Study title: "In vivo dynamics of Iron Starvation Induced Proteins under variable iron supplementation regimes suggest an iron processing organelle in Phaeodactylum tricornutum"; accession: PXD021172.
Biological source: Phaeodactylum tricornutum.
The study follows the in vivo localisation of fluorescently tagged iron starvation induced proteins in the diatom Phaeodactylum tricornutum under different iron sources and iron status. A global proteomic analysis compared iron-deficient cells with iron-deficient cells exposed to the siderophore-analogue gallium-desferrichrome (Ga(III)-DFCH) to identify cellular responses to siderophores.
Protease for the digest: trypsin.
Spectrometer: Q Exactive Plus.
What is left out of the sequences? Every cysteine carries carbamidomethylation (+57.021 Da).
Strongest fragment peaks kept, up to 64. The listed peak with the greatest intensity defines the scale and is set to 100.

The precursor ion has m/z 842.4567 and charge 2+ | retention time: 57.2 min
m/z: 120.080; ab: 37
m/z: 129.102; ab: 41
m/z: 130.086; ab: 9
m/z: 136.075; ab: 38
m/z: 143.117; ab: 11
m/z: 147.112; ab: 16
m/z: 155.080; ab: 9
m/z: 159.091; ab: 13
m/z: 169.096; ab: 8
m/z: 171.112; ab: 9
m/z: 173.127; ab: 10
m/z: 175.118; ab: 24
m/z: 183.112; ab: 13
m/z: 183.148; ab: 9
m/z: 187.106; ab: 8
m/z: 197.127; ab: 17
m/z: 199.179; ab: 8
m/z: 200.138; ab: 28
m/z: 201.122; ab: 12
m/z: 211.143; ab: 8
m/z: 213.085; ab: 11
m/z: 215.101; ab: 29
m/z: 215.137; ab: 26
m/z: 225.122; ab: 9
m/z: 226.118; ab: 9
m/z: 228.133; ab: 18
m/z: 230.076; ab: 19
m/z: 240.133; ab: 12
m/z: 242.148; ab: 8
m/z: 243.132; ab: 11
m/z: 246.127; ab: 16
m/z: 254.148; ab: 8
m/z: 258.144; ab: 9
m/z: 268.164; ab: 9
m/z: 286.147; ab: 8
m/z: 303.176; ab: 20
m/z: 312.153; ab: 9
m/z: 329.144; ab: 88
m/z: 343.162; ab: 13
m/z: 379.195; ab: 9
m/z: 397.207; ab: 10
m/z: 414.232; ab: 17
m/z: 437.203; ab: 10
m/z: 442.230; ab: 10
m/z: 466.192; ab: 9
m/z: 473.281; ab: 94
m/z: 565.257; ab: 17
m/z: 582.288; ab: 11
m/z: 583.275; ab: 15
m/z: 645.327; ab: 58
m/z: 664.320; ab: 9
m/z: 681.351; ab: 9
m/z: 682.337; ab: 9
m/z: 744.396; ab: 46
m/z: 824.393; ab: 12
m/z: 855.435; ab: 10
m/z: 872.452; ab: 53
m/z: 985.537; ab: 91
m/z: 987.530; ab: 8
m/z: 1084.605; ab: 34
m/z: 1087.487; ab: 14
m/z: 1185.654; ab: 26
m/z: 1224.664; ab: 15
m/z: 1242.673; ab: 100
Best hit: unidentified
Measured neutral mass: 1682.899 Da